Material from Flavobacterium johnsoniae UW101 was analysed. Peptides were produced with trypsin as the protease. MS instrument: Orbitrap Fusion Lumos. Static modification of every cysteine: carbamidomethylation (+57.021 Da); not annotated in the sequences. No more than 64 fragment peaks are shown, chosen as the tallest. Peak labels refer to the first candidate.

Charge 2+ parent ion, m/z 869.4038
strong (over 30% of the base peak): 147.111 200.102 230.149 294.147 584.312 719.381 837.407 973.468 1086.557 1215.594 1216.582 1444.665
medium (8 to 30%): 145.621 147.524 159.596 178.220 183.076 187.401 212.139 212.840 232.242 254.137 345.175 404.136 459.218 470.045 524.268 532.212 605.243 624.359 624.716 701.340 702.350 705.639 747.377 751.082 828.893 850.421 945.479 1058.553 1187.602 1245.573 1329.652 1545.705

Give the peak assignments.
147.111 = y1; 294.147 = y2; 200.102 = b2; 584.312 = b5; 747.377 = b6; 973.468 = b8; 1086.557 = b9; 1215.594 = b10; 1444.665 = b12; 230.149 = y2-CH4SO; 345.175 = y3-CH4SO; 459.218 = y4-CH4SO; 701.340 = y6-CH4SO; 183.076 = b2-NH3; 719.381 = a6; 945.479 = a8; 1058.553 = a9; 1187.602 = a10; 837.407 = p-CH4SO^2+

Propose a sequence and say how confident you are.
AQLDRYPELENDM[Oxidation]K - 0.99

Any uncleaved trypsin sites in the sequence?
1 missed: after R5.

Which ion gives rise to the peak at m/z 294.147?
The peak at m/z 294.147 is the ion y2, which here means the last 2 residues (MK), charge 1+.

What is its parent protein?
Exonuclease, RNase T and DNA polymerase III (Fjoh_4987, A5F9Y6), residues 167 to 180.